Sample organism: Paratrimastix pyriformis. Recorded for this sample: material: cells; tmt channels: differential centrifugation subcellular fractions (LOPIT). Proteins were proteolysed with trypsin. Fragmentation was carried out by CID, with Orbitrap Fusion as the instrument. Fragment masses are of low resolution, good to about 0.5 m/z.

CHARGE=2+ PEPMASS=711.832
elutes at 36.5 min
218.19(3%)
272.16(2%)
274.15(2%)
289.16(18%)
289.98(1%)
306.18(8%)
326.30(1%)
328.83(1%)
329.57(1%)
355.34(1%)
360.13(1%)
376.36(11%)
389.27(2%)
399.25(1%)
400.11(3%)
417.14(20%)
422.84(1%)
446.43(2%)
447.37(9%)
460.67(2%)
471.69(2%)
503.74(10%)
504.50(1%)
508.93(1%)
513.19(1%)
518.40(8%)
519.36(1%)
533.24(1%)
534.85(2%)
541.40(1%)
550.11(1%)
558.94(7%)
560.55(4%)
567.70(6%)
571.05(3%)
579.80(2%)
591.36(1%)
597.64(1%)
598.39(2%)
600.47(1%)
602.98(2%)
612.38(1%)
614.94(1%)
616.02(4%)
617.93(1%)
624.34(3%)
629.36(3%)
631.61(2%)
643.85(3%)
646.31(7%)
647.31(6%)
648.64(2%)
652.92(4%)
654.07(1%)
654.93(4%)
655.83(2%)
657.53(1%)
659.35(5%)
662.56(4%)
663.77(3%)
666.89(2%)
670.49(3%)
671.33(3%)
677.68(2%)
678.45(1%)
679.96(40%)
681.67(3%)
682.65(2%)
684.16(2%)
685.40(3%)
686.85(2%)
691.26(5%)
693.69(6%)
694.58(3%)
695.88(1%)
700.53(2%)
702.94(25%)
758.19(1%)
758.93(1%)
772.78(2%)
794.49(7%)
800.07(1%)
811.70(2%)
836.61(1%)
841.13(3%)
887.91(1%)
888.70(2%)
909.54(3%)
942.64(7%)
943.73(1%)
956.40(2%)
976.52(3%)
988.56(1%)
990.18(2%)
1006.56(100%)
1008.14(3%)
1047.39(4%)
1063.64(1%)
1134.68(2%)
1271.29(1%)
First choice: C[Carbamidomethyl]GAQPDM[Oxidation]EAAK[TMT6plex]
How sure: 99%
Modifications: carbamidomethylation on C1, oxidation on M7 and a TMT 6/10/11-plex tag on K11 | Formula: C54[13C]4H96N15[15N]O21S2 | Cleavages seen: 8 of 10
Annotation: 376.36 = y1; 447.37 = y2; 518.40 = y3; 794.49 = y5; 909.54 = y6; 1006.56 = y7; 503.74 = y7^2; 218.19 = b2; 289.16 = b3; 417.14 = b4; 976.52 = b9; 1047.39 = b10; 400.11 = b4-NH3; 702.94 = parent-H2O^2; 519.36 = y3+i